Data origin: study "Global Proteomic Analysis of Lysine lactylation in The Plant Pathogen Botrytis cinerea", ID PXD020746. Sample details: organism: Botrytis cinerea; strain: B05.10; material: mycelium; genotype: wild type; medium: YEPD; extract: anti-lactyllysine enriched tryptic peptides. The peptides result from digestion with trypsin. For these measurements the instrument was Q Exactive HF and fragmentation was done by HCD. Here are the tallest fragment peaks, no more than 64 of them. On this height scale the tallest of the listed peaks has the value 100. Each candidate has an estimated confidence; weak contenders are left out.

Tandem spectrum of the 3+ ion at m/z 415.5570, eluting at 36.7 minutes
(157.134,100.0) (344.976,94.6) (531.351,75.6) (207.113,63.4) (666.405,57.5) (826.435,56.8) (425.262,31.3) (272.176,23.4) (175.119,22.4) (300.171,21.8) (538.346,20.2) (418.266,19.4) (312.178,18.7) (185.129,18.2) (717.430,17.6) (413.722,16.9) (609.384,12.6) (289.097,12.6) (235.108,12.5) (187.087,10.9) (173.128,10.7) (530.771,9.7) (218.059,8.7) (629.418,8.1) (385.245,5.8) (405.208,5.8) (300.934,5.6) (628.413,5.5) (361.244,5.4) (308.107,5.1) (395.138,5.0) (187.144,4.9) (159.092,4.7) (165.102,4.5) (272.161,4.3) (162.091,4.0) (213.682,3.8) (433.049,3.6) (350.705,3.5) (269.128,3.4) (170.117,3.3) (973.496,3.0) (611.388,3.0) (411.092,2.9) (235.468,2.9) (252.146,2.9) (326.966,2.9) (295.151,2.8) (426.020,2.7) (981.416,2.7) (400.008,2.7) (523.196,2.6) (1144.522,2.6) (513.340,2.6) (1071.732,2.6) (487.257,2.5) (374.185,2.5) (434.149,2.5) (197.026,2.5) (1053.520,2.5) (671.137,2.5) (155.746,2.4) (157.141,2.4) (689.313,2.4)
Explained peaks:
175.119  y1 +R
312.178  y2 +H
425.262  y3 +L
538.346  y4 +I
609.384  y5 +A
666.405  y6 +G
826.435  y7 +C[Carbamidomethyl]
413.722  y7^2
973.496  y8 +F
487.257  y8^2
530.771  y9^2 +S
185.129  b2 +AI
272.161  b3 +S
295.151  y2-NH3
405.208  y7-NH3^2
689.313  b7-H2O
157.134  a2
207.113  int(SF-CO)
218.059  int(C[Carbamidomethyl]G)
235.108  int(SF)
289.097  int(C[Carbamidomethyl]GA)
308.107  int(FC[Carbamidomethyl])
395.138  int(SFC[Carbamidomethyl])
Likeliest peptide: AISFC[Carbamidomethyl]GAILHR 0.99
Modified residues: carbamidomethylation on C5 | Share of listed intensity explained: 56% | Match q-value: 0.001 | Precursor neutral mass: 1243.649 Da | Stretches of unproven order: A1-I2